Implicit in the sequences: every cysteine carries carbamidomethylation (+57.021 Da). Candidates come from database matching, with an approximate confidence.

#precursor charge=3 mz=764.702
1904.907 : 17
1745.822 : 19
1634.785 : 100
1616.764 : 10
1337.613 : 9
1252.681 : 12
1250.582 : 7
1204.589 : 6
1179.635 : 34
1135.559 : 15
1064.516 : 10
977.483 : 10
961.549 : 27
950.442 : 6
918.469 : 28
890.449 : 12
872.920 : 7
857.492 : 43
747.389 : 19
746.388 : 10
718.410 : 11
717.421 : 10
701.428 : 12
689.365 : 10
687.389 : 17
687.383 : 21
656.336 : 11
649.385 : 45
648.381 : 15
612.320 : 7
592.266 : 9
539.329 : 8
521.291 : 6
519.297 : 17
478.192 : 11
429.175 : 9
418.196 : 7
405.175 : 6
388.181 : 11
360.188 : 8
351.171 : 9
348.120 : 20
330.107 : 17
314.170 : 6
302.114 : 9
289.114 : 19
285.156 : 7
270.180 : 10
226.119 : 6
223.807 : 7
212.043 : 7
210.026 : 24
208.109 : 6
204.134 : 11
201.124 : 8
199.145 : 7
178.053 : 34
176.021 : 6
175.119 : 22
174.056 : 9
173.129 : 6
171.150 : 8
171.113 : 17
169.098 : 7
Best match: SSNVAAQPSLSDASSGSNDKELK
Probability correct: 0.90
Mods: none | Calculated monoisotopic mass: 2291.0877 Da | Cleavages seen: 9 of 22 | Taxon: Saccharomyces cerevisiae | Precursor neutral mass: 2291.084 Da | Order taken from the database: S1-N3, A5-Q7, P8-L10, G16-K23
Ions assigned:
- 890.449: y8
- 977.483: y9
- 1064.516: y10
- 1135.559: y11
- 1250.582: y12
- 1337.613: y13
- 1634.785: y16
- 1904.907: y19
- 289.114: b3
- 388.181: b4
- 1616.764: y16-H2O
- 1745.822: y17-NH3
- 872.920: y17-H2O(2+)
- 360.188: a4
- 285.156: internal NVA

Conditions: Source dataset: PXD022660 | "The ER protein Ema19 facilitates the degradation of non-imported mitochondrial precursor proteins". Species in the dataset: Chlamydomonas reinhardtii and Saccharomyces cerevisiae. The peptides result from digestion with trypsin. Which instrument? Q Exactive HF. Fragment peaks have been charge-reduced to 1+ wherever their charge could be determined.